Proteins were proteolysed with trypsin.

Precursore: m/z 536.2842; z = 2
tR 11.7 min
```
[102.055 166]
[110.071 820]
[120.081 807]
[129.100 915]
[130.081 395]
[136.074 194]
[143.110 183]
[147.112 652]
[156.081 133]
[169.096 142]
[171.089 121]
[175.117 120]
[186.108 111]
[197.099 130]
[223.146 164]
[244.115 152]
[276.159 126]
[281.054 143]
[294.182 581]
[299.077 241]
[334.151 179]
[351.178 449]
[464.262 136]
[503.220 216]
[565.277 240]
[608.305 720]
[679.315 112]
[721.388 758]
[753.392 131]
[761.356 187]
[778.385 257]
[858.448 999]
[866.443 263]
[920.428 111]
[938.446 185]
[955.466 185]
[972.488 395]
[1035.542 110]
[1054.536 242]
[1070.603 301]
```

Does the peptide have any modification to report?
No reportable modification.

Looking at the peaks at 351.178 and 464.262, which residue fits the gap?
The gap amounts to 113.084; the matching residue is leucine or isoleucine (L/I) at residue mass 113.084.

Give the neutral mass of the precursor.
In daltons, 1070.554, from (m/z − 1.00728) × 2.

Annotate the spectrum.
y_1 = 147.112 | y_2 = 294.182 | y_5 = 608.305 | y_6 = 721.388 | y_7 = 858.448 | y_8 = 972.488 | b_3 = 351.178 | b_4 = 464.262 | b_7 = 778.385 | y_8-NH3 = 955.466 | b_3-NH3 = 334.151 | b_7-NH3 = 761.356 | imm E = 102.055 | imm H = 110.071 | imm F = 120.081

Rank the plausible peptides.
VNHLANEFK
Chance of being right: 0.99